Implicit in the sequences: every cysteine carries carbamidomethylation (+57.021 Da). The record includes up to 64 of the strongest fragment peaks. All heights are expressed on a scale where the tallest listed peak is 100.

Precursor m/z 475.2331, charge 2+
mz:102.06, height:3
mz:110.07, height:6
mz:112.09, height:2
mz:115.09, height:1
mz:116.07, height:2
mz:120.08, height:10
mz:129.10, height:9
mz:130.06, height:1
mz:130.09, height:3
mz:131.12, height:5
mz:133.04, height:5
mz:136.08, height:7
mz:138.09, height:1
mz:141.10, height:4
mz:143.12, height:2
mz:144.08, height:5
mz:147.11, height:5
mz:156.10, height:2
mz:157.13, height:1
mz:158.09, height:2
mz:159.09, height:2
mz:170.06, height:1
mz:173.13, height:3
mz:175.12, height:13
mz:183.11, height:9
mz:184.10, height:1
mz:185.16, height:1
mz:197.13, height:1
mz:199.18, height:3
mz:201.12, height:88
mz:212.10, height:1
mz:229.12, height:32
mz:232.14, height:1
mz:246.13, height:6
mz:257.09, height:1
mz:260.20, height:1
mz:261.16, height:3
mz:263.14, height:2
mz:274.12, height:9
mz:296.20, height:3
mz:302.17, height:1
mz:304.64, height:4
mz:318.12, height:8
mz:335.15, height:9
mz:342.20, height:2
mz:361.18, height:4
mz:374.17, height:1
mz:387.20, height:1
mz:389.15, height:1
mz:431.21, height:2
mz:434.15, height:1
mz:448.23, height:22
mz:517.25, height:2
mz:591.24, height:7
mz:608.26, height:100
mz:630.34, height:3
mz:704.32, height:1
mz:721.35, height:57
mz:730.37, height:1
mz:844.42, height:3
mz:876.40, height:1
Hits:
1. DLICLCR [high]
PTMs: only the fixed ones | Molecular formula: C38H68N12O12S2 | Calculated monoisotopic mass: 948.4521 Da | Error: -0.5 ppm | Bonds covered: 5 of 6 | Measured neutral mass: 948.452 Da
Identified fragments:
mz:102.06, height:3, assignment:?
mz:110.07, height:6, assignment:?
mz:112.09, height:2, assignment:imm(R-17)
mz:115.09, height:1, assignment:?
mz:116.07, height:2, assignment:?
mz:120.08, height:10, assignment:?
mz:129.10, height:9, assignment:?
mz:130.06, height:1, assignment:?
mz:130.09, height:3, assignment:?
mz:131.12, height:5, assignment:?
mz:133.04, height:5, assignment:imm(C(cam))
mz:136.08, height:7, assignment:?
mz:138.09, height:1, assignment:?
mz:141.10, height:4, assignment:?
mz:143.12, height:2, assignment:?
mz:144.08, height:5, assignment:?
mz:147.11, height:5, assignment:?
mz:156.10, height:2, assignment:?
mz:157.13, height:1, assignment:?
mz:158.09, height:2, assignment:y1-17
mz:159.09, height:2, assignment:?
mz:170.06, height:1, assignment:?
mz:173.13, height:3, assignment:?
mz:175.12, height:13, assignment:y1
mz:183.11, height:9, assignment:?
mz:184.10, height:1, assignment:?
mz:185.16, height:1, assignment:?
mz:197.13, height:1, assignment:?
mz:199.18, height:3, assignment:?
mz:201.12, height:88, assignment:a2
mz:212.10, height:1, assignment:?
mz:229.12, height:32, assignment:b2
mz:232.14, height:1, assignment:?
mz:246.13, height:6, assignment:internal-IC-28
mz:257.09, height:1, assignment:?
mz:260.20, height:1, assignment:?
mz:261.16, height:3, assignment:?
mz:263.14, height:2, assignment:?
mz:274.12, height:9, assignment:internal-IC
mz:296.20, height:3, assignment:?
mz:302.17, height:1, assignment:?
mz:304.64, height:4, assignment:y4^2+
mz:318.12, height:8, assignment:y2-17
mz:335.15, height:9, assignment:y2
mz:342.20, height:2, assignment:b3
mz:361.18, height:4, assignment:y5^2+
mz:374.17, height:1, assignment:?
mz:387.20, height:1, assignment:internal-LIC
mz:389.15, height:1, assignment:?
mz:431.21, height:2, assignment:y3-17
mz:434.15, height:1, assignment:internal-CLC
mz:448.23, height:22, assignment:y3
mz:517.25, height:2, assignment:?
mz:591.24, height:7, assignment:y4-17
mz:608.26, height:100, assignment:y4
mz:630.34, height:3, assignment:?
mz:704.32, height:1, assignment:y5-17
mz:721.35, height:57, assignment:y5
mz:730.37, height:1, assignment:?
mz:844.42, height:3, assignment:?
mz:876.40, height:1, assignment:?

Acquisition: Organism of origin: Mus musculus. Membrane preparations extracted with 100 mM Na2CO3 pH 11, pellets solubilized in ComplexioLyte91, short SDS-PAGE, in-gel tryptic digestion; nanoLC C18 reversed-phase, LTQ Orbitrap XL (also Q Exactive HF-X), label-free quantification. Sample conditions: genotype: wild type; material: intestine; extract: integral membrane fraction (carbonate-extracted); time: adult. Enzyme: trypsin.